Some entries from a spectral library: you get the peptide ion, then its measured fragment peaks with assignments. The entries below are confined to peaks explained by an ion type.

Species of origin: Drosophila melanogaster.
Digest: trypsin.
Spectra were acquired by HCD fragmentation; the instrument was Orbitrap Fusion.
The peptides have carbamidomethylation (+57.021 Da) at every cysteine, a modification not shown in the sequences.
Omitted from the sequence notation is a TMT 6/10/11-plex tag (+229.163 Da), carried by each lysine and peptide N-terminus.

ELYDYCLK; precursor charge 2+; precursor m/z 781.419
133.043 ... 8 = imm(C(cam))
136.076 ... 11 = imm(Y)
230.170 ... 100 = cleaved tag
331.217 ... 10 = a1
359.212 ... 20 = b1
376.276 ... 24 = y1
444.303 ... 7 = a2
472.298 ... 9 = b2
489.360 ... 7 = y2
649.391 ... 10 = y3
750.388 ... 22 = b4
812.453 ... 11 = y4
Estimated probability: 99%